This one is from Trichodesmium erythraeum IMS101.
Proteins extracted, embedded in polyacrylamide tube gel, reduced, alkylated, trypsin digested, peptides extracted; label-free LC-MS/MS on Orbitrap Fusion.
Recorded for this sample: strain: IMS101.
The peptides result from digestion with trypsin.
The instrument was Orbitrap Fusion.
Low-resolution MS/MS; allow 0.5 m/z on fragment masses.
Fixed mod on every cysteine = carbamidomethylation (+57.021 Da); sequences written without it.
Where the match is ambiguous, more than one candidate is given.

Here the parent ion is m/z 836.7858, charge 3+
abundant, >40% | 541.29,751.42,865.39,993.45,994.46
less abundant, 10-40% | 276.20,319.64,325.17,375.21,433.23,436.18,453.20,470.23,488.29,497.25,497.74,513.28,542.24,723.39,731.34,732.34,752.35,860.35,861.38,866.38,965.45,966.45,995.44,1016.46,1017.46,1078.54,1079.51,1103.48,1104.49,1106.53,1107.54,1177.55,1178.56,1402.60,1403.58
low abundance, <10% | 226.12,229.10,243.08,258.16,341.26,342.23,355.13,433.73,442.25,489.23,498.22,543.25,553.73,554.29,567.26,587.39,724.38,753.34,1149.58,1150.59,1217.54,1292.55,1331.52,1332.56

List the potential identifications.
1) RALEAPLNQIANNSGVEGSVIVEK, probability 99%

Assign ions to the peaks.
276.20 (y2), 375.21 (y3), 488.29 (y4), 587.39 (y5), 731.34 (y7), 860.35 (y8), 1016.46 (y10), 1103.48 (y11), 1217.54 (y12), 1331.52 (y13), 1402.60 (y14), 341.26 (b3), 470.23 (b4), 541.29 (b5), 319.64 (b6²⁺), 751.42 (b7), 865.39 (b8), 433.23 (b8²⁺), 993.45 (b9), 497.25 (b9²⁺), 1106.53 (b10), 553.73 (b10²⁺), 1177.55 (b11), 453.20 (b4-NH3), 723.39 (a7), 965.45 (a9), 1078.54 (a10), 1149.58 (a11), 489.23 (y4 13C), 542.24 (b5 13C), 732.34 (y7 13C), 752.35 (b7 13C), 861.38 (y8 13C), 866.38 (b8 13C), 994.46 (b9 13C), 1017.46 (y10 13C), 1104.49 (y11 13C), 1107.54 (b10 13C), 1178.56 (b11 13C), 1403.58 (y14 13C)

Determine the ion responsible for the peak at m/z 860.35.
The m/z 860.35 peak is y8, meaning the last 8 residues (EGSVIVEK), charge 1+.

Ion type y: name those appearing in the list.
y2, y3, y4, y5, y7, y8, y10, y11, y12, y13 and y14.